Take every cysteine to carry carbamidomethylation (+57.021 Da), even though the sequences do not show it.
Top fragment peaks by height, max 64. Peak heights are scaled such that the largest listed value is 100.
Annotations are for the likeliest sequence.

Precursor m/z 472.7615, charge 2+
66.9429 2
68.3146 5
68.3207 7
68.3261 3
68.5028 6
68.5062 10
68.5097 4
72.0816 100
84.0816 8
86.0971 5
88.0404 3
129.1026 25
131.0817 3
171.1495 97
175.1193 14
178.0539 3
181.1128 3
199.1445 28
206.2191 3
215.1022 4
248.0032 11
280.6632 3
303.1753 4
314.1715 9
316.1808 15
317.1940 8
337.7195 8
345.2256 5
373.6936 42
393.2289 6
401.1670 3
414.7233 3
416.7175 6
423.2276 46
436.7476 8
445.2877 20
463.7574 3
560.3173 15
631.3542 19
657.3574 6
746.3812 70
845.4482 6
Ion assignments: y1 +R 175.1193, y3 +AA 317.1940, y4 +K 445.2877, y5 +D 560.3173, y5++ 280.6632, y6 +A 631.3542, y6++ 316.1808, y7 +D 746.3812, y7++ 373.6936, y8 +V 845.4482, y8++ 423.2276, b2 +VV 199.1445, b3 +D 314.1715, a2 171.1495, prec-H2O++ 463.7574, internal VD 215.1022, internal VDAD 401.1670, imm V 72.0816, imm K-NH3 84.0816, imm D 88.0404
Possible sequences:
* VVDADKAAR [very high, 99%]
Modifications: none; Chemical formula: C39H69N13O14; Monoisotopic mass: 943.5087 Da; Error: -0.3 ppm; Matched intensity: 79%; Observed mass: 943.508 Da

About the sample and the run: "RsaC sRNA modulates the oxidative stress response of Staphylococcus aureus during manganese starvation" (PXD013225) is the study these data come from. Origin (species): Staphylococcus aureus. Conditions of this sample: material: cytoplasmic proteins; method: label-free nanoLC-MS/MS. Digested with trypsin.